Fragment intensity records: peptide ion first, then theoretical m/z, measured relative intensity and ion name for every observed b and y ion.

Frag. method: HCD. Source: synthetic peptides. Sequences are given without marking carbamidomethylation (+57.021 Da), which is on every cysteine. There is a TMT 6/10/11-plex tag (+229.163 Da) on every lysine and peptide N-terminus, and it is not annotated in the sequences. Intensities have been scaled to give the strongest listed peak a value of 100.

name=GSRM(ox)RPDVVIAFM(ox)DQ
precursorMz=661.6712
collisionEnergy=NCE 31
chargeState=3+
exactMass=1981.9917
#m/z	I	Annotation
147.076	79.6	y1
262.103	100.0	y2
265.666	2.3	b3++
409.139	22.7	y3
417.234	9.1	b5++
523.274	75.0	b7++
530.325	2.3	b3
556.207	9.1	y4
572.808	15.9	b8++
622.343	22.7	b9++
627.244	2.3	y5
678.885	43.2	b10++
714.403	81.9	b11++
740.328	2.3	y6
787.937	95.5	b12++
861.455	38.7	b13++
918.969	22.7	b14++
//

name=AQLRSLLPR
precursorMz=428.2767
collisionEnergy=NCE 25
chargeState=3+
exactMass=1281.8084
#m/z	I	Annotation
175.119	16.0	y1
193.132	1.0	y3++
272.172	17.0	y2
293.190	2.0	y5++
301.207	5.0	b1
349.729	27.0	b4++
371.240	2.0	y6++
385.256	22.0	y3
393.245	9.0	b5++
429.266	34.0	b2
449.787	17.0	b6++
491.811	4.0	y8++
498.340	16.0	y4
506.329	100.0	b7++
542.350	10.0	b3
554.856	18.0	b8++
585.372	46.0	y5
898.567	1.0	b6
//

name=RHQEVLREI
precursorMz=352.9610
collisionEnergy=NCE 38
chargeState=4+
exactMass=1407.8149
#m/z	I	Annotation
132.102	4.0	y1
175.115	6.0	b2+++
193.639	12.0	b1++
217.801	3.0	b3+++
260.815	6.0	b4+++
261.145	5.0	y2
262.169	63.0	b2++
326.198	56.0	b3++
383.567	6.0	b7+++
386.271	46.0	b1
390.719	80.0	b4++
417.246	100.0	y3
440.254	10.0	b5++
496.796	7.0	b6++
523.330	5.0	b2
530.330	64.0	y4
629.398	10.0	y5
651.389	2.0	b3
780.431	3.0	b4
//

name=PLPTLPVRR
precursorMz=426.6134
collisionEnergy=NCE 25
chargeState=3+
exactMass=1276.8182
#m/z	I	Annotation
166.114	1.0	y2++
175.119	58.0	y1
264.174	100.0	y4++
320.716	13.0	y5++
327.223	2.0	b1
371.240	9.0	y6++
419.767	18.0	y7++
430.288	9.0	y3
440.307	56.0	b2
476.309	4.0	y8++
552.361	31.0	b8++
638.407	94.0	b4
640.425	7.0	y5
741.473	4.0	y6
751.492	36.0	b5
838.526	6.0	y7
947.613	2.0	b7
//

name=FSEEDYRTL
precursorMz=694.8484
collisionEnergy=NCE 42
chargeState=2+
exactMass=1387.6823
#m/z	I	Annotation
132.102	5.0	y1
233.150	14.0	y2
377.239	28.0	b1
389.251	7.0	y3
464.271	14.0	b2
552.314	100.0	y4
578.777	3.0	b7++
593.313	22.0	b3
629.301	1.0	b8++
667.341	5.0	y5
722.356	16.0	b4
796.384	3.0	y6
837.383	68.0	b5
925.426	1.0	y7
1000.446	5.0	b6
1012.458	5.0	y8
//

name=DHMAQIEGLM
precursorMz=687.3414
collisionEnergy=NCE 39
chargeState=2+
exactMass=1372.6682
#m/z	I	Annotation
150.058	14.0	y1
263.142	4.0	y2
345.197	14.0	b1
406.700	100.0	b5++
463.242	8.0	b6++
482.256	55.0	b2
527.763	3.0	b7++
556.274	3.0	b8++
613.297	27.0	b3
684.334	48.0	b4
812.392	28.0	b5
925.476	3.0	b6
1054.519	2.0	b7
1111.540	2.0	b8
//

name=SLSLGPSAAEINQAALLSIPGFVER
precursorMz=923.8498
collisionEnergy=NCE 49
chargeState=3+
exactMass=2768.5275
#m/z	I	Annotation
175.119	40.0	y1
304.162	7.0	y2
317.202	28.0	b1
403.230	4.0	y3
430.286	33.0	b2
517.318	82.0	b3
607.320	4.0	y5
630.402	66.0	b4
687.424	100.0	b5
704.373	33.0	y6
817.457	8.0	y7
871.509	27.0	b7
904.489	14.0	y8
942.546	24.0	b8
1013.583	23.0	b9
1017.573	8.0	y9
1142.625	32.0	b10
1201.694	4.0	y11
1255.710	4.0	b11
//

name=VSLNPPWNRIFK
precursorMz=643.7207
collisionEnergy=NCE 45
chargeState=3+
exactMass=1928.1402
#m/z	I	Annotation
329.239	45.0	b1
376.276	30.0	y1
396.768	2.0	y4++
416.271	65.0	b2
453.790	2.0	y5++
523.344	43.0	y2
529.355	46.0	b3
595.356	5.0	y7++
636.428	20.0	y3
643.398	100.0	b4
643.882	20.0	y8++
647.367	3.0	b9++
700.904	3.0	y9++
740.450	4.0	b5
757.446	1.0	y10++
792.529	2.0	y4
800.962	4.0	y11++
906.572	2.0	y5
1023.582	1.0	b7
1092.652	3.0	y6
1137.625	2.0	b8
1189.704	10.0	y7
1286.757	16.0	y8
1400.800	4.0	y9
1600.916	3.0	y11
//

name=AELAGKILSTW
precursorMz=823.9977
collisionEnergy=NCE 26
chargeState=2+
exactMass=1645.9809
#m/z	I	Annotation
205.097	3.0	y1
301.207	12.0	b1
306.145	5.0	y2
393.177	2.0	y3
430.250	22.0	b2
506.261	2.0	y4
514.829	17.0	b6++
543.334	20.0	b3
571.371	47.0	b7++
614.371	18.0	b4
619.345	3.0	y5
627.913	100.0	b8++
671.429	77.0	b9++
721.953	98.0	b10++
976.603	3.0	y6
1033.624	17.0	y7
1104.661	16.0	y8
1141.734	4.0	b7
1217.745	14.0	y9
1254.819	3.0	b8
1346.788	10.0	y10
//

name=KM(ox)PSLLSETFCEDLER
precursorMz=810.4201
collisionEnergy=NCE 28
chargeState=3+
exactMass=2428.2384
#m/z	I	Annotation
175.119	52.5	y1
367.735	35.0	b2++
417.246	100.0	y3
459.778	32.5	b4++
516.320	80.0	b5++
532.273	22.5	y4
572.862	97.5	b6++
587.428	12.5	b1
616.378	37.5	b7++
661.315	10.0	y5
680.899	62.5	b8++
731.423	47.5	b9++
804.957	17.5	b10++
821.346	27.5	y6
884.973	12.5	b11++
949.494	12.5	b12++
968.414	27.5	y7
1007.007	50.0	b13++
1063.549	7.5	b14++
1069.462	35.0	y8
1128.071	17.5	b15++
1198.505	17.5	y9
1285.536	45.0	y10
1398.621	20.0	y11
//